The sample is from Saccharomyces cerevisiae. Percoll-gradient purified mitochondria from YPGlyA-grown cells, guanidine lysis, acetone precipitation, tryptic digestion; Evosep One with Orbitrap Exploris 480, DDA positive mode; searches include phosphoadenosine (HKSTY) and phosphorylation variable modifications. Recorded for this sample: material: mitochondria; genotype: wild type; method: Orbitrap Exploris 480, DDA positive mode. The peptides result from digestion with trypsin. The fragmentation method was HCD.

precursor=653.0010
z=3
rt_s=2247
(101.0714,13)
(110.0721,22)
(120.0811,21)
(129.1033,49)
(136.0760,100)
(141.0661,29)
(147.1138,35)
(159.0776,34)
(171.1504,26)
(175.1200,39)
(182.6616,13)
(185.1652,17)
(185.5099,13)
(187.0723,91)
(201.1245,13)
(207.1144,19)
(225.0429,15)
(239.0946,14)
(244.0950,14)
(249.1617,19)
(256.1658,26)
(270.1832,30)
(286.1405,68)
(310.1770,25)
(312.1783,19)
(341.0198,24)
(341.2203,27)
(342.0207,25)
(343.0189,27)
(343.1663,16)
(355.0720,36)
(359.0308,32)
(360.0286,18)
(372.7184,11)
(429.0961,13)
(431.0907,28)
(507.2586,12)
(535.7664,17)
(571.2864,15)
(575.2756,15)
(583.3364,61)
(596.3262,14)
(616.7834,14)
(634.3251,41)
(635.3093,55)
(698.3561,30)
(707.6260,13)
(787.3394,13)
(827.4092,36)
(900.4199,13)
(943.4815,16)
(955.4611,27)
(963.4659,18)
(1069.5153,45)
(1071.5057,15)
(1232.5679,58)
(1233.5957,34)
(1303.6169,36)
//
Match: GEVVGVIAYNQEDGTIHR [very high, 99%]
Formula: C84H133N25O29; Calculated mass: 1955.9701 Da; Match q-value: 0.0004; Specificity: one end was not made by the enzyme; Residues the ladder does not order: G1-E2, V4-I7, G14-I16
Assignments: imm Q 101.07, imm H 110.07, imm Y 136.08, a2 159.08, y1 175.12, b2 187.07, int(VVG) 256.17, int(GVI) 270.18, b3 286.14, y2 312.18, int(GVIA) 341.22, y5 583.34, y10 2+ 616.78, y6 698.36, y7 827.41, y8 955.46, y9 1069.52, y10 1232.57, y11 1303.62